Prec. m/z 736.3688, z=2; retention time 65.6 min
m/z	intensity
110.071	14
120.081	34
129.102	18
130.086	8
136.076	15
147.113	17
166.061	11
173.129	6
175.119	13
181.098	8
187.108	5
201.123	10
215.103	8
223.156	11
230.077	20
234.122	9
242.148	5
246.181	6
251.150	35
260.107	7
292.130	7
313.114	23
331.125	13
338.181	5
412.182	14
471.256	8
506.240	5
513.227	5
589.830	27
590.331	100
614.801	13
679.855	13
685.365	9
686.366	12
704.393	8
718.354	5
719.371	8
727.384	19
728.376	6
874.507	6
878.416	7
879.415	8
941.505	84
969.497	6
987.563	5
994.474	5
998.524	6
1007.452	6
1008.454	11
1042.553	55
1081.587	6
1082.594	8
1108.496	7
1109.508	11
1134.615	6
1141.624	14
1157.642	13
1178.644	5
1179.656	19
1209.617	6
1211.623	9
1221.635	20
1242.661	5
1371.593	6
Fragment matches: 175.12 is y1, 941.51 is y8, 471.26 is y8++, 1042.55 is y9, 1141.62 is y10, 1242.66 is y11, 230.08 is b2, 331.13 is b3, 313.11 is b3-H2O, 412.18 is b4-H2O, 513.23 is b5-H2O
Leading candidate: NDTVTPAELNELR
Match confidence: probable
Mods: none
Monoisotopic mass: 1470.7314 Da
Precursor mass error: -5.7 ppm
Bonds covered: 5 of 12
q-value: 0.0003

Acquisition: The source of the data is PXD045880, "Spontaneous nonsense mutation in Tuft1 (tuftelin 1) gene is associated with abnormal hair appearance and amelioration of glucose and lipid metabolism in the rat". Organism: Rattus norvegicus. Sample details: strain: BXH6 recombinant inbred; material: liver; genotype: Tuft1 nonsense mutant. Digestion of the proteins employed trypsin. MS instrument: Orbitrap Exploris 480 | fragmentation: HCD.